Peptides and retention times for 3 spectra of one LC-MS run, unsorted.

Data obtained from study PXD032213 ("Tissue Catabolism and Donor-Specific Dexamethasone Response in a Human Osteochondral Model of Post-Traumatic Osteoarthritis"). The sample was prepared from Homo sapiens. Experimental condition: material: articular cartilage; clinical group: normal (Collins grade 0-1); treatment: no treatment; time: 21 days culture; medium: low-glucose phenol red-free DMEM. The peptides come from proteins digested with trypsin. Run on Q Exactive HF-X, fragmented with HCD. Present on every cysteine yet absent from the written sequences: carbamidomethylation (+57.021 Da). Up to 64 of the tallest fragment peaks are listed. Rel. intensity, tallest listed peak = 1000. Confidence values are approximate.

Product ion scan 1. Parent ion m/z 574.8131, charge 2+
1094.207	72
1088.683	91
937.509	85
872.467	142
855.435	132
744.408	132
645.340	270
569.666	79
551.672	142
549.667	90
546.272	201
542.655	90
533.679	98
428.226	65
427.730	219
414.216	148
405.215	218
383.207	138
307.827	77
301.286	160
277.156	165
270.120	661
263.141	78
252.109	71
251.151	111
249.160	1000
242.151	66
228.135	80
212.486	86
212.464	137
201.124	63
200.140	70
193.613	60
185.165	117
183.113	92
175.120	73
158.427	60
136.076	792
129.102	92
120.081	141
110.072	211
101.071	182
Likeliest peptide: YIQVVYLHN - 0.99
Assigned peaks: Imm-Q at 101.071; Imm-H at 110.072; Imm-Y at 136.076; int QV-CO at 200.140; int QV at 228.135; int IQ at 242.151; a2 at 249.160; int LH at 251.151; y2-H2O at 252.109; int VY at 263.141; y2 at 270.120; b2 at 277.156; y3 at 383.207; b3 at 405.215; int YLH at 414.216; y7-NH3++ at 428.226; y4 at 546.272; y5 at 645.340; y6 at 744.408; y7-NH3 at 855.435; y7 at 872.467
Retention time: 63.4 min

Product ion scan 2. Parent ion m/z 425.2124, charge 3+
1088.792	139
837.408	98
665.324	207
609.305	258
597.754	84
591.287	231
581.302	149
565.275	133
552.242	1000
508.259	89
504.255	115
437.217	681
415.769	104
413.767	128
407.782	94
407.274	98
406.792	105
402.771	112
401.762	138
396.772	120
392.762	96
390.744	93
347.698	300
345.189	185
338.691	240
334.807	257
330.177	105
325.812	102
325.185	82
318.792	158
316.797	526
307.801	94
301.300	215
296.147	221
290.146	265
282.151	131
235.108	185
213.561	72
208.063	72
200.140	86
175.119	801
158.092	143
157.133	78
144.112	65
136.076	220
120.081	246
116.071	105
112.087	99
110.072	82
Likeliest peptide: STRYTLDFDR - 0.99
Assigned peaks: Imm-R-NH3 at 112.087; Imm-F at 120.081; Imm-Y at 136.076; y1-NH3 at 158.092; y1 at 175.119; y2 at 290.146; b5-H2O++ at 296.147; b3 at 345.189; y3 at 437.217; b4 at 508.259; y4 at 552.242; a5 at 581.302; b5-H2O at 591.287; b5 at 609.305; y5 at 665.324; b7 at 837.408
Retention time: 51.2 min

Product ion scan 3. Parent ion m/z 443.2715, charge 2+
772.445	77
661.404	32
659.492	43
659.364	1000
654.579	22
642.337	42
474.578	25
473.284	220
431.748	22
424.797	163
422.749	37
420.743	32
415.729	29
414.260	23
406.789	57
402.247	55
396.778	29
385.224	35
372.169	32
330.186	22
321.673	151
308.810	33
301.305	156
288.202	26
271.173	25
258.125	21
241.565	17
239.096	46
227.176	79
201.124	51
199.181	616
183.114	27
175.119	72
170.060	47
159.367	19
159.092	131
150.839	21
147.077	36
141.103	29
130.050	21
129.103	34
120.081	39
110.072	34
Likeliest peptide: IIWANLR - 0.99
Assigned peaks: Imm-W at 159.092; y1 at 175.119; a2 at 199.181; b2 at 227.176; int WA at 258.125; y2-NH3 at 271.173; y2 at 288.202; y5-NH3++ at 321.673; y5++ at 330.186; int WAN at 372.169; y3-NH3 at 385.224; y3 at 402.247; y4 at 473.284; y5-NH3 at 642.337; y5 at 659.364; y6 at 772.445
Retention time: 60.6 min